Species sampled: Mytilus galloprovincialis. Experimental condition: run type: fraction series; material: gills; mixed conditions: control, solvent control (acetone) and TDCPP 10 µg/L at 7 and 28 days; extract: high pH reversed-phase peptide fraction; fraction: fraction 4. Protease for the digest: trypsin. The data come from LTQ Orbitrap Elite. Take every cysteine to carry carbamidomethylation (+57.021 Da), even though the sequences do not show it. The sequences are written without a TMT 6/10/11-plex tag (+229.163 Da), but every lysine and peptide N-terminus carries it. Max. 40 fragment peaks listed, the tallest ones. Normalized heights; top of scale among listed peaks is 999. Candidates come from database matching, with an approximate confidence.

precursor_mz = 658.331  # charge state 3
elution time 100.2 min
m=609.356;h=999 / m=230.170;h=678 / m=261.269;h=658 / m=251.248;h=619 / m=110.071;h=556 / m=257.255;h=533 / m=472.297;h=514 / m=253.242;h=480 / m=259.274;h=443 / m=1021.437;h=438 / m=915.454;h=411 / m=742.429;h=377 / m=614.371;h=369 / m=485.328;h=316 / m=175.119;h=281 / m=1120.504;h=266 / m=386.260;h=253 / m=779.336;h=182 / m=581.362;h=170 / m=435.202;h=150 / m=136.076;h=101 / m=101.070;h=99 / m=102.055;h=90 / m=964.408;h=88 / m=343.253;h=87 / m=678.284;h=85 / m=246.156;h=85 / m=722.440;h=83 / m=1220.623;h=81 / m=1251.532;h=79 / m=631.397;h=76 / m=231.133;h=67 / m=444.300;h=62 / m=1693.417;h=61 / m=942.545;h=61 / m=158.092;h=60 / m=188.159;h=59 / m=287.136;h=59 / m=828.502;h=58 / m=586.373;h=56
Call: IEHIMVGGQTGADMER (almost certain)
Modified residues: only the fixed ones
Molecular formula: C79[13C]4H138N23[15N]O27S2
Calculated mass: 1971.9709 Da
Cleavages seen: 11 of 15
Protein match: Ectoine hydroxylase (MGAL_10B050214, A0A8B6EA29)
Protein positions: 167-182
Organism: Mytilus galloprovincialis
Neutral mass: 1971.971 Da
Ion assignments: immonium Q at 101.070, immonium E at 102.055, immonium H at 110.071, y1-NH3 at 158.092, y1 at 175.119, intact tag at 230.170, y2-NH3 at 287.136, b1 at 343.253, y3 at 435.202, a2 at 444.300, b2 at 472.297, a3 at 581.362, b3 at 609.356, y6 at 678.284, b4 at 722.440, y7 at 779.336, y9 at 964.408, y10 at 1021.437, y11 at 1120.504